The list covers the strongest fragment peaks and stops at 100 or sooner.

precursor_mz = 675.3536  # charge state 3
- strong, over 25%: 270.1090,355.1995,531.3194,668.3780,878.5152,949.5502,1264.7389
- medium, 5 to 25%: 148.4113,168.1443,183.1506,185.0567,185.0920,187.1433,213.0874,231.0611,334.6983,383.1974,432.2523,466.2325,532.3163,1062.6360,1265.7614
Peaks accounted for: 432.25 y4, 531.32 y5 +V, 668.38 y6 +H, 334.70 y6++, 878.52 y8 +PI, 949.55 y9 +A, 1062.64 y10 +I, 1264.74 y12 +TT, 231.06 b2 +DD, 185.09 internal PD-CO, 213.09 internal PD, 270.11 internal PDG
Peptide call: DDFPDGLTTIAPIHVSGIR - strong
Molecular formula: C90H142N24O29
Theoretical neutral mass: 2023.0375 Da
Bonds covered: 8 of 18
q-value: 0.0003
From protein: Global transcriptional regulator CodY (codY, Q04JG7)
Location: 108-126
Organism: Streptococcus pneumoniae
Residues the ladder does not order: F3-L7, P12-I13, S16-R19

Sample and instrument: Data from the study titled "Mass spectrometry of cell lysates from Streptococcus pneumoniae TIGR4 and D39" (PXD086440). Species listed for the study: Streptococcus pneumoniae TIGR4 and Streptococcus pneumoniae D39. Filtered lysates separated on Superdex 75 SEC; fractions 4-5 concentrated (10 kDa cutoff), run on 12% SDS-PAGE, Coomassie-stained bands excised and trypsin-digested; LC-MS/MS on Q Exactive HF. Recorded for this sample: strain: D39; genotype: wild type; material: cell lysate; extract: size-exclusion fractions 4-5, >10 kDa, SDS-PAGE band. The peptides come from proteins digested with trypsin. Peptides were fragmented with HCD and the spectra were recorded on Q Exactive HF.